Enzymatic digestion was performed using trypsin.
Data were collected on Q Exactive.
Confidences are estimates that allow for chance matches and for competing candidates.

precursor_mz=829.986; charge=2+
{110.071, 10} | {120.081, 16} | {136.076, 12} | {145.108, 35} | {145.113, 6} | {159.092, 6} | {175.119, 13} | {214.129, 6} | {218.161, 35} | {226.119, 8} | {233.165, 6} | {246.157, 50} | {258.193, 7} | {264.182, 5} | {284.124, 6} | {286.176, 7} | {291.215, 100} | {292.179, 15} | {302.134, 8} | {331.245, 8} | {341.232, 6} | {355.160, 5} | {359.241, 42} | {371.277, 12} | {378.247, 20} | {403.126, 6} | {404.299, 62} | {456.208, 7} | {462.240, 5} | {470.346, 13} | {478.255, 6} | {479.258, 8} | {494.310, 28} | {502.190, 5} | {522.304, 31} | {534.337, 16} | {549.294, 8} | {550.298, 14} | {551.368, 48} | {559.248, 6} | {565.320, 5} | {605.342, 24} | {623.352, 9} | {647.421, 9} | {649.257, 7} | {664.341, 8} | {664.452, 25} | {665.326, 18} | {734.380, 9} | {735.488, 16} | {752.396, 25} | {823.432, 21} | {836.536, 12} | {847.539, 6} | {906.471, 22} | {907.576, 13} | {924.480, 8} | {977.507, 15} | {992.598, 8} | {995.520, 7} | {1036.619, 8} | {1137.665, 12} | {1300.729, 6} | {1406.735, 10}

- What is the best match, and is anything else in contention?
  [iTRAQ4plex]-TLYTEATALFIK[iTRAQ4plex], 99%

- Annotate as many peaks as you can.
  immonium F 120.081
immonium Y 136.076
intact tag 145.108
a(1) 218.161
b(1) 246.157
int TEA-H2O 284.124
int TAL 286.176
y(1) 291.215
int TEA 302.134
a(2) 331.245
b(2)-H2O 341.232
b(2) 359.241
y(2) 404.299
a(3) 494.310
b(3) 522.304
y(3)-NH3 534.337
y(3) 551.368
b(4)-H2O 605.342
b(4) 623.352
y(4)-NH3 647.421
y(4) 664.452
b(5)-H2O 734.380
y(5) 735.488
b(5) 752.396
b(6) 823.432
y(6) 836.536
b(7)-H2O 906.471
y(7) 907.576
b(7) 924.480
b(8)-H2O 977.507
b(8) 995.520
y(8) 1036.619
y(9) 1137.665
y(10) 1300.729